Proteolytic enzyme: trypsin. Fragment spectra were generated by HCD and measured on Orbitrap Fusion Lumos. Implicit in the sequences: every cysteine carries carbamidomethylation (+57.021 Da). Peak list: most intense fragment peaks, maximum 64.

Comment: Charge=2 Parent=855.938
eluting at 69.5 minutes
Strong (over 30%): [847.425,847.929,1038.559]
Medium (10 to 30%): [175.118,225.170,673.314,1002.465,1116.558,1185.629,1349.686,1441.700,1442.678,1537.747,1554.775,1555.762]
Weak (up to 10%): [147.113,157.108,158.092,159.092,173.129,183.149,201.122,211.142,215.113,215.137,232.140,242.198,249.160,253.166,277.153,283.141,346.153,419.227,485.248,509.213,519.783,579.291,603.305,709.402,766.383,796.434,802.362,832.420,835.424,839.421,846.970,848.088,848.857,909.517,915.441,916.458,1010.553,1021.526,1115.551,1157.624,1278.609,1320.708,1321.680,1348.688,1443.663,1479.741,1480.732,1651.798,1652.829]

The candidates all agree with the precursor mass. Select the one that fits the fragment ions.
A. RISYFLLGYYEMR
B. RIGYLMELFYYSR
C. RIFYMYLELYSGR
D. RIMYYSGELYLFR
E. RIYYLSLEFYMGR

It's E: RIYYLSLEFYMGR.

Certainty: secure, 99%
Identified fragments: y1 = 175.118 | y2 = 232.140 | y5 = 673.314 | y6 = 802.362 | y7 = 915.441 | y8 = 1002.465 | y9 = 1115.551 | y10 = 1278.609 | y11 = 1441.700 | y12 = 1554.775 | b5 = 709.402 | b6 = 796.434 | b7 = 909.517 | b8 = 1038.559 | b8^2 = 519.783 | b9 = 1185.629 | b10 = 1348.688 | b11 = 1479.741 | y1-18 = 157.108 | y1-17 = 158.092 | y2-17 = 215.113 | y3-17 = 346.153 | y4-17 = 509.213 | y12-17 = 1537.747 | b2-17 = 253.166 | b4-17 = 579.291 | b8-17 = 1021.526 | a2 = 242.198 | precursor-17^2 = 847.425 | internal LS-28 = 173.129 | internal LS = 201.122 | internal IY-28 = 249.160 | internal IY = 277.153 | precursor-17^2 13C = 847.929 | y9 13C = 1116.558 | b10 13C = 1349.686 | b11 13C = 1480.732